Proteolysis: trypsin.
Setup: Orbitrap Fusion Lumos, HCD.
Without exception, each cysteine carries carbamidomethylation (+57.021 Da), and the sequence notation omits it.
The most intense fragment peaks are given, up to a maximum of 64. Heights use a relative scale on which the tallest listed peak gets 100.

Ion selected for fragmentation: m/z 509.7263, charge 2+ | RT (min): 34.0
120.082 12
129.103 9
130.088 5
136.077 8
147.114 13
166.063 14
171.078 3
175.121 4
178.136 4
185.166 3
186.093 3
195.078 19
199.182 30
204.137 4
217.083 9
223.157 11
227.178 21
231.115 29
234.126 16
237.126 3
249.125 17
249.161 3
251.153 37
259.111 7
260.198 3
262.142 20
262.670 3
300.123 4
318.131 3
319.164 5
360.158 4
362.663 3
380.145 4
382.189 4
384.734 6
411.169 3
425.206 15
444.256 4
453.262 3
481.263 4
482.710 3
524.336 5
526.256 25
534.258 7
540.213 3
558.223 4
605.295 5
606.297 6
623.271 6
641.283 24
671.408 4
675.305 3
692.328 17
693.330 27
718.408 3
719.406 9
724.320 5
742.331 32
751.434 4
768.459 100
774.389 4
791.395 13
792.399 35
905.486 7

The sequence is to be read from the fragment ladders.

The precursor appears at m/z 509.7263 with charge 2+; its neutral mass is 1017.438 Da.

We read the y series from the C-terminus, starting from water plus a proton (19.018):
y1 147.114: +128.096 = K
y2 262.142: +115.028 = D
y3 425.206: +163.064 = Y
y4 526.256: +101.050 = T
y5 641.283: +115.027 = D
y6 742.331: +101.048 = T
Intact peptide (MH+) less the final y ion: 276.11 = possibly E + F (order not shown)

Result: {276.11}TDTYDK, incomplete where a mass is shown.

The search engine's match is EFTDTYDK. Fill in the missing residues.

276.11 = EF (calculated 276.111)
The whole peptide comes to 1017.429 Da, against 1017.438 measured.

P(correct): 99%
Ion assignments: 120.082 imm. F, 129.103 y1-H2O, 130.088 y1-NH3, 136.077 imm. Y, 147.114 y1, 249.125 a2, 259.111 b2-H2O, 262.142 y2, 300.123 internal-TDT-H2O, 318.131 internal-TDT, 360.158 b3-H2O, 362.663 y6-H2O^2+, 425.206 y3, 526.256 y4, 623.271 y5-H2O, 641.283 y5, 724.320 y6-H2O, 742.331 y6